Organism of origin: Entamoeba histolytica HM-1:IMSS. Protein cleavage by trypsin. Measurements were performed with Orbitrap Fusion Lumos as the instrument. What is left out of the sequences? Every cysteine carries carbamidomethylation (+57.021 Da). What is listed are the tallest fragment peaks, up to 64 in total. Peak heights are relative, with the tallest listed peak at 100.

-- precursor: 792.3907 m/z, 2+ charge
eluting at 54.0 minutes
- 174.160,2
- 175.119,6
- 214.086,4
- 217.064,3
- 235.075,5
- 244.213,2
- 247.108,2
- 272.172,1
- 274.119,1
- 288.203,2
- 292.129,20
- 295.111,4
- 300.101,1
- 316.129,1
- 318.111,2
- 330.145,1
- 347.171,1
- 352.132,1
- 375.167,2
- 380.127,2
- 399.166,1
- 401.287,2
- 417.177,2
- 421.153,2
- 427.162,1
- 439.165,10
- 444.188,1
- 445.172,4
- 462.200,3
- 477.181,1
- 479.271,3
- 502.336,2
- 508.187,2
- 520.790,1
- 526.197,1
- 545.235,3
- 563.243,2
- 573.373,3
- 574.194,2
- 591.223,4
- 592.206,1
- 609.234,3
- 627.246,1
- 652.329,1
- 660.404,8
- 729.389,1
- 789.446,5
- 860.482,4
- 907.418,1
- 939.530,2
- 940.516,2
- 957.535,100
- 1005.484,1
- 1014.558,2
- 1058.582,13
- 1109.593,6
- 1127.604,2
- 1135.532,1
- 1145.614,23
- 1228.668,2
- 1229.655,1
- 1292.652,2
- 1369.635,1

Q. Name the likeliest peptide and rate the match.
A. SGFM(ox)STPAESATIIR - firm, 99%

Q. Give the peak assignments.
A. y1 (175.119) | y2 (288.203) | y3 (401.287) | y4 (502.336) | y5 (573.373) | y6 (660.404) | y7 (789.446) | y8 (860.482) | y9 (957.535) | y9++ (479.271) | y10 (1058.582) | y11 (1145.614) | y12 (1292.652) | b3 (292.129) | b4 (439.165) | b5 (526.197) | b6 (627.246) | y9-H2O (939.530) | y9-NH3 (940.516) | y10-H2O++ (520.790) | y11-H2O (1127.604) | b3-H2O (274.119) | b4-CH4SO (375.167) | b4-H2O (421.153) | b5-CH4SO (462.200) | b5-H2O (508.187) | b6-CH4SO (563.243) | b6-H2O (609.234) | int. M(ox)S-H2O (217.064) | int. M(ox)S (235.075) | int. FM(ox) (295.111) | int. GFM(ox) (352.132)

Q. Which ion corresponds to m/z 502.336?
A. For m/z 502.336, the assignment is y4: the last 4 residues (TIIR), charge 1+.